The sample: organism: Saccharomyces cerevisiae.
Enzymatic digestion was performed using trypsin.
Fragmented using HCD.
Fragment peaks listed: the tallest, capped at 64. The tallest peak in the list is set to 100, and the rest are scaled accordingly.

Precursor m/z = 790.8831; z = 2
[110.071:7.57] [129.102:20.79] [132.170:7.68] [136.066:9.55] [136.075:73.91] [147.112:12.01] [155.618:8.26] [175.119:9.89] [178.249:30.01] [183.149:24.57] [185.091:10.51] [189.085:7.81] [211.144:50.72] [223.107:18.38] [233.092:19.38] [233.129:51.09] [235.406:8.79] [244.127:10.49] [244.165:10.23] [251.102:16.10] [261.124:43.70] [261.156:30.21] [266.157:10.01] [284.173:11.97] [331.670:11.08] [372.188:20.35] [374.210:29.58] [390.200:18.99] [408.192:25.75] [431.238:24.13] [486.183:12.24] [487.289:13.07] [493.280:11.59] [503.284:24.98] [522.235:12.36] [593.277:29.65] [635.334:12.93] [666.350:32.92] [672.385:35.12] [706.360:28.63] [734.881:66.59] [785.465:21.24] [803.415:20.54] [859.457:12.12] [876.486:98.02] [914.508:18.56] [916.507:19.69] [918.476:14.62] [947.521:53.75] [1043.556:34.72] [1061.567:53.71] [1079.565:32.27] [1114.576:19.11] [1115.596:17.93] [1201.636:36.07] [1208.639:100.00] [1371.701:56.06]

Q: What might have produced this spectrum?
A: YSESAEELGALFHK
Estimated confidence: very strong, 99%
Could also be: none found

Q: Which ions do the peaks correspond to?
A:
y1+: 147.112
y2+: 284.173
y3+: 431.238
y6+: 672.385
y7+: 785.465
y8+: 914.508
y9+: 1043.556
y10+: 1114.576
y11+: 1201.636
b2+: 251.102
y1-H2O+: 129.102
b2-H2O+: 233.092
a2+: 223.107
immonium H: 110.071
immonium Y: 136.075